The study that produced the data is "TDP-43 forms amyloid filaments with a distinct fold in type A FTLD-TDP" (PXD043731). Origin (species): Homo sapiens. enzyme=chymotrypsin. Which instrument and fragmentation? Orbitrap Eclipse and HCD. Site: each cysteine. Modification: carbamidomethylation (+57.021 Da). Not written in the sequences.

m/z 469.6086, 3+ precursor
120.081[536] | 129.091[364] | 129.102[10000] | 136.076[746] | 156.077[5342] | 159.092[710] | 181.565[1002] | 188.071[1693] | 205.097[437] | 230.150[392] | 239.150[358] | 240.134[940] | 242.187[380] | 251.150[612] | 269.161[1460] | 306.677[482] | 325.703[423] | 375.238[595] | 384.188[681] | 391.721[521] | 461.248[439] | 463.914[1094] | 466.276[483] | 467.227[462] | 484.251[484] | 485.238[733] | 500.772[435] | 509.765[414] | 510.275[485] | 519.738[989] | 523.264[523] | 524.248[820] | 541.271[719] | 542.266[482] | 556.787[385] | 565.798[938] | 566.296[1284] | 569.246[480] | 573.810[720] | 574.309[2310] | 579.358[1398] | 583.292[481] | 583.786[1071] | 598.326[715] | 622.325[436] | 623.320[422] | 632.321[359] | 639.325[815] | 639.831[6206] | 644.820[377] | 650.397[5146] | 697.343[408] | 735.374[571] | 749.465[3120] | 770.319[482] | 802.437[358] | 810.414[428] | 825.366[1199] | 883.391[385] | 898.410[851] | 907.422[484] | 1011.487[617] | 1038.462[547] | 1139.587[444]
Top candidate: QKSGASVVAIRKY 0.90
Formula: C62H107N19O18
Explained intensity: 22%
Bond coverage: 4 of 12
Species: Homo sapiens
Precursor neutral mass: 1405.804 Da
Residues the ladder does not order: Q1-V7, R11-Y13
Ion assignments: b2-H2O++ (120.081), immonium Y (136.076), b2-H2O (239.150), b2-NH3 (240.134), y5++ (325.703), y6++ (375.238), b4-NH3 (384.188), y3 (466.276), b6-H2O (541.271), y4 (579.358), y5 (650.397), y6 (749.465)